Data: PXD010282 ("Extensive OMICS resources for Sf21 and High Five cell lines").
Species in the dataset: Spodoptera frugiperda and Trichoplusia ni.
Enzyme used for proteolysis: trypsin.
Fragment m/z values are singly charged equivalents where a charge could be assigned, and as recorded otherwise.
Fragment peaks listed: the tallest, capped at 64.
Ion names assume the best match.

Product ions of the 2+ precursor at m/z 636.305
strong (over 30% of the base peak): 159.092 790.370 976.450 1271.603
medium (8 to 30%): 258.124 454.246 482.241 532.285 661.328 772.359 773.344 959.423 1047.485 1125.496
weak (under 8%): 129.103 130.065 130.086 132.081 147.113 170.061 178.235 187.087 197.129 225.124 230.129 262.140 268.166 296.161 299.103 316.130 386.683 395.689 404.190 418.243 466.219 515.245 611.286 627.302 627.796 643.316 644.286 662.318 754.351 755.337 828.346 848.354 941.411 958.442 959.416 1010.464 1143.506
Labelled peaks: 147.11 (y(1)+), 262.14 (y(2)+), 418.24 (y(3)+), 532.29 (y(4)+), 661.33 (y(5)+), 790.37 (y(6)+), 395.69 (y(6)++), 976.45 (y(7)+), 1047.49 (y(8)+), 225.12 (b(2)+), 296.16 (b(3)+), 482.24 (b(4)+), 611.29 (b(5)+), 1010.46 (b(8)+), 1125.50 (b(9)+), 129.10 (y(1)-H2O+), 130.09 (y(1)-NH3+), 643.32 (y(5)-H2O+), 772.36 (y(6)-H2O+), 773.34 (y(6)-NH3+), 386.68 (y(6)-H2O++), 958.44 (y(7)-H2O+), 959.42 (y(7)-NH3+), 515.25 (y(8)-H2O++), 197.13 (a(2)+), 268.17 (a(3)+), 454.25 (a(4)+), 627.30 (precursor-H2O++), 627.80 (precursor-NH3++), 1271.60 (precursor+), 230.13 (internal AW-CO), 258.12 (internal AW), 316.13 (internal WE), 159.09 (immonium W)
Best candidate: [Gln->pyro-Glu]-QLAWEENRDK (very strong, 99%)
Monoisotopic mass: 1270.5942 Da
Bonds covered: 8 of 9
Organism: Trichoplusia ni
Neutral mass: 1270.595 Da